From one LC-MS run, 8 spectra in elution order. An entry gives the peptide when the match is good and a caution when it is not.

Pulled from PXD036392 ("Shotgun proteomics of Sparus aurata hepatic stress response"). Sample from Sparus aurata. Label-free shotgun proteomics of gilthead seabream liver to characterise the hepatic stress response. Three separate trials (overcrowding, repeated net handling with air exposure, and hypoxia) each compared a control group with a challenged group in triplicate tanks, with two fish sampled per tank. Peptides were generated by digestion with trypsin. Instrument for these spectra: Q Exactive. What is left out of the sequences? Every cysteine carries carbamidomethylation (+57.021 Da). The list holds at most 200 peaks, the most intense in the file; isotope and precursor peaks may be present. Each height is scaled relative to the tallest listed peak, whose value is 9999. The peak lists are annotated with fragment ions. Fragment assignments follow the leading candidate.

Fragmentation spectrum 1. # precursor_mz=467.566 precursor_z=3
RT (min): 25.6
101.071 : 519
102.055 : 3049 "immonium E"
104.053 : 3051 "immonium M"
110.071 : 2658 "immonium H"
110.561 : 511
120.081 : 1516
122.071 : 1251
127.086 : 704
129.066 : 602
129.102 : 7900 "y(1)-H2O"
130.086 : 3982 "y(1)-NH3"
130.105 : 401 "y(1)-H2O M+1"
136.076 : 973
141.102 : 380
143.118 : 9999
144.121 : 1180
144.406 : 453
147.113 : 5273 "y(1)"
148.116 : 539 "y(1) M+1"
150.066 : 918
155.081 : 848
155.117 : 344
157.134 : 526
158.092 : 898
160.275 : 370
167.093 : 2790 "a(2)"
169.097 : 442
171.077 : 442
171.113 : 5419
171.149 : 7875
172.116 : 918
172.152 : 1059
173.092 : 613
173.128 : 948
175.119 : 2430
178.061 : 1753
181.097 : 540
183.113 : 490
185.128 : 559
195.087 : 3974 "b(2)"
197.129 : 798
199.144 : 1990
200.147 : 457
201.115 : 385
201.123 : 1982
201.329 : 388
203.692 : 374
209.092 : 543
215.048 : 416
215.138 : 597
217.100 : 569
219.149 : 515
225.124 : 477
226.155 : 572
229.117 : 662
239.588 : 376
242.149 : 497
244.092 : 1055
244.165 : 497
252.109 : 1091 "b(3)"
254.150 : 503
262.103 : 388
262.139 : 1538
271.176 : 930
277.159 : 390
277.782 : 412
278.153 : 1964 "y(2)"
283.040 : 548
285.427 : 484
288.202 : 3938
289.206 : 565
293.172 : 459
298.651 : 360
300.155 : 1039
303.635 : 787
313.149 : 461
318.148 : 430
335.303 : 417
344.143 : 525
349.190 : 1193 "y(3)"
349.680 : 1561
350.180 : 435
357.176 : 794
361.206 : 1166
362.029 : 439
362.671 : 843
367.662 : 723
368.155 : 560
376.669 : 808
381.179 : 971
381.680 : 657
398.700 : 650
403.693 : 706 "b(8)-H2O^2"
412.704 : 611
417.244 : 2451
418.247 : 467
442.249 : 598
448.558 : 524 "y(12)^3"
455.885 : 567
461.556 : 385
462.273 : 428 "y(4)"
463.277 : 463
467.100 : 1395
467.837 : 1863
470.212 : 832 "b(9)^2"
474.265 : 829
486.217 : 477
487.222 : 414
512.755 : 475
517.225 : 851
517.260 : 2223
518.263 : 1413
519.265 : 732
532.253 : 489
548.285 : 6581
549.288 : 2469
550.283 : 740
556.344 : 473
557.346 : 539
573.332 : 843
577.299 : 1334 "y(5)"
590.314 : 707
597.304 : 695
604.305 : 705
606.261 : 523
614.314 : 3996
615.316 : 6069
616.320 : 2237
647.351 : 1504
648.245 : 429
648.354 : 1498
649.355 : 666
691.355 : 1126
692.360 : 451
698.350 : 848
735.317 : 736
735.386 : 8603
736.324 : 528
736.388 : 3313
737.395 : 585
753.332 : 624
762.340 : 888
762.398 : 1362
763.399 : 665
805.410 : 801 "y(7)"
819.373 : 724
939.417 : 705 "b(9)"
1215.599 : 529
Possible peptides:
  GHGSKEDIDIAMK (confident, 99%)
Backbone bonds with an ion: 9 of 12

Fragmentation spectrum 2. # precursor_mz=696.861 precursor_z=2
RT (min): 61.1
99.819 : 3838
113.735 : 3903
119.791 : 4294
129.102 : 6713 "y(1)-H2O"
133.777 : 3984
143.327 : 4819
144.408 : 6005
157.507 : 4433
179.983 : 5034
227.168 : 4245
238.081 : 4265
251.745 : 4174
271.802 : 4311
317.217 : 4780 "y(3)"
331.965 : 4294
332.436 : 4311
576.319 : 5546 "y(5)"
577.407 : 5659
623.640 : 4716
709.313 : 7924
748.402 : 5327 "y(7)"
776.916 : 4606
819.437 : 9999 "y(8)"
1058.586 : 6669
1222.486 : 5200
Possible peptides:
  SSTQAVATAMQLGK (probable, 90%)
Backbone bonds with an ion: 4 of 13

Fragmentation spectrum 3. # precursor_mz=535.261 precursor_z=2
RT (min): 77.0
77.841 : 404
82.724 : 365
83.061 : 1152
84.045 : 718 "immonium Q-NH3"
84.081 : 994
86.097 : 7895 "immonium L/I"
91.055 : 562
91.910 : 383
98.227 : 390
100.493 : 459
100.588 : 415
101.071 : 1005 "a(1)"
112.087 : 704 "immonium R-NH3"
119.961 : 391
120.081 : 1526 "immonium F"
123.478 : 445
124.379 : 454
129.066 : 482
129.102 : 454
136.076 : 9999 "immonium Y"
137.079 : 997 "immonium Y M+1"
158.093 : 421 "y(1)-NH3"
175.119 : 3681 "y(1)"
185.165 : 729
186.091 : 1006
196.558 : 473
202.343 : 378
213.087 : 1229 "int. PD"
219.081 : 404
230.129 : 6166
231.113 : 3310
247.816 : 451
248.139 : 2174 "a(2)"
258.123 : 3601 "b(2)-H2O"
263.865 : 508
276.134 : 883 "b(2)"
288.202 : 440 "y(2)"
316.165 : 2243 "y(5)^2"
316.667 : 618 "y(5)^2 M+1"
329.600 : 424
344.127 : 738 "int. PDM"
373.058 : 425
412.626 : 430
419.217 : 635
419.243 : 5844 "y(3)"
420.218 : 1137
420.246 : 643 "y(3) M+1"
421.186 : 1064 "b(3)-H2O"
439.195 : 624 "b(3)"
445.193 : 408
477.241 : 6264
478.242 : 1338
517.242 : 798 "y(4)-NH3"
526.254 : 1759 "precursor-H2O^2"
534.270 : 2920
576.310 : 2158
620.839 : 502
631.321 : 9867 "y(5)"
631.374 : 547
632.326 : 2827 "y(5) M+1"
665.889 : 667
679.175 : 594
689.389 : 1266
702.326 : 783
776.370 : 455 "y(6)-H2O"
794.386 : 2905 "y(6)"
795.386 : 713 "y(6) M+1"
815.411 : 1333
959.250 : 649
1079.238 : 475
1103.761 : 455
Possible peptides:
  QFYPDMIR (confident, 99%)
Backbone bonds with an ion: 5 of 7
Further peaks fit a co-eluting peptide: KTDIDEIVLVGGSTR, 3+, precursor 534.96. Ions: 420.218: y(4) | 477.241: y(5) | 576.310: y(6) | 689.389: y(7) | 702.326: b(6) | 815.411: b(7)

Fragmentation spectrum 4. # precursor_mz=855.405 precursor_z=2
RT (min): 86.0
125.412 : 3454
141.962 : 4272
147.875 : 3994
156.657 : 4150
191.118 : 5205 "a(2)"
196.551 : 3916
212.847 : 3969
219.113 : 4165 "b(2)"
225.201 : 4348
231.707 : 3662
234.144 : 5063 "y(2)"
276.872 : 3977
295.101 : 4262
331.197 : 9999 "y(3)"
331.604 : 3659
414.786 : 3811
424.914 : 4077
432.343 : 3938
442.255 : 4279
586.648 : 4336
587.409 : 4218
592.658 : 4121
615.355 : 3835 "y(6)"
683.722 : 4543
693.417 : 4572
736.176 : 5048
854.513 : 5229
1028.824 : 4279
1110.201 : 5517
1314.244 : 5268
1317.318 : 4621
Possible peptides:
  AFDSVDPTFDNAVPSK (probable, 90%)
Backbone bonds with an ion: 4 of 15

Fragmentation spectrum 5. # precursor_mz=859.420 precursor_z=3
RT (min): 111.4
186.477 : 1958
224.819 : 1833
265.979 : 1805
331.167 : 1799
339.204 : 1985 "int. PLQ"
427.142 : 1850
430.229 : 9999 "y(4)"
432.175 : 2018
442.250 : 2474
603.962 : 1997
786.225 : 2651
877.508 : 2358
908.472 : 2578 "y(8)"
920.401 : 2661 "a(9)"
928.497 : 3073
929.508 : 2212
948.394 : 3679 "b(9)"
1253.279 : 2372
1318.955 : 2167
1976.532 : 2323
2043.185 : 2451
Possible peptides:
  GRGDWTMGSPGPLQEVTYTIPADK (possible, 60%)
  other (possible, 40%)

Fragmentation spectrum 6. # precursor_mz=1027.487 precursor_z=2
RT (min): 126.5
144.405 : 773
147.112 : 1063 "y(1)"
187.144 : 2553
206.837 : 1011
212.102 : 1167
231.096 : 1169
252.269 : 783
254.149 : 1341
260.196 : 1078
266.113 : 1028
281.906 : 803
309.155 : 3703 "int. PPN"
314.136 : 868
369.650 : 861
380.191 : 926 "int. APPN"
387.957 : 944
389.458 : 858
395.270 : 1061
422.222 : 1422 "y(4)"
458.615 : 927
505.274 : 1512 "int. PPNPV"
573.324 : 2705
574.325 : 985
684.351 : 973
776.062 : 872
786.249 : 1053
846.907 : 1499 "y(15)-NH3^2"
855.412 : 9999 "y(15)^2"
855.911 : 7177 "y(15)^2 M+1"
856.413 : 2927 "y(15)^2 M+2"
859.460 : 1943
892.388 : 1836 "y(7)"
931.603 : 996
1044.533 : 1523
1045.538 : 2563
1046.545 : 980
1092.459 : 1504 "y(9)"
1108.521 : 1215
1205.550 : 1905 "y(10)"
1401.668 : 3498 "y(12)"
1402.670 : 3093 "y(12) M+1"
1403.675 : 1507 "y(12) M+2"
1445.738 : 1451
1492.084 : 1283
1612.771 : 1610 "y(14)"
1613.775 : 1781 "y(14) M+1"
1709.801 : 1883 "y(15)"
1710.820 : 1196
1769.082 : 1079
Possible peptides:
  ICAPPNPVLEAYFCSTSK (probable, 90%)
Backbone bonds with an ion: 8 of 17

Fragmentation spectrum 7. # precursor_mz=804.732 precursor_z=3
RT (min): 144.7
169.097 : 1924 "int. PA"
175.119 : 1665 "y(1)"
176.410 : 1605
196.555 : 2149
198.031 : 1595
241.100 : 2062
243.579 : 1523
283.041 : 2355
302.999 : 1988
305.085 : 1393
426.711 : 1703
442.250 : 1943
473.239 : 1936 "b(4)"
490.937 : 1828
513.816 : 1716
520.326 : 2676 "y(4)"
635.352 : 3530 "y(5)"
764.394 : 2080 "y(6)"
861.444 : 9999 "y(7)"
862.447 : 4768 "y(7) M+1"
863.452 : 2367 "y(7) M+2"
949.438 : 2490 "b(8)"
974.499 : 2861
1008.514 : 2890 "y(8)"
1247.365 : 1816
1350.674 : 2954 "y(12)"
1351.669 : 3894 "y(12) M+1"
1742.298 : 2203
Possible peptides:
  PFIDFQSNLPASSFPEDFVVR (probable, 90%)
Backbone bonds with an ion: 9 of 20

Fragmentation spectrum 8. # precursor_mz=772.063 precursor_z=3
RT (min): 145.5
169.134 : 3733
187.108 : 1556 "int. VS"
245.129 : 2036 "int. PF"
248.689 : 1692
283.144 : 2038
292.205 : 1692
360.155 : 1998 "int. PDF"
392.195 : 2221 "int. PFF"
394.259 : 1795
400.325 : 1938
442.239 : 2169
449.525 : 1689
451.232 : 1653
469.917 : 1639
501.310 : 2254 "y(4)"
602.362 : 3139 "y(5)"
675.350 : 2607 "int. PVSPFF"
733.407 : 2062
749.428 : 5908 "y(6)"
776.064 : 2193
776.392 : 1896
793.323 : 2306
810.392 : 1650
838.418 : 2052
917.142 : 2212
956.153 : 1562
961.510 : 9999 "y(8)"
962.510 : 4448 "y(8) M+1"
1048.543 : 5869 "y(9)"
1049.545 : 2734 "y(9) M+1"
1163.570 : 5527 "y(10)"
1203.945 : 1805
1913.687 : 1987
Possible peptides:
  LTPVSPFFYVDSPDFTVNIR (probable, 90%)
Backbone bonds with an ion: 6 of 19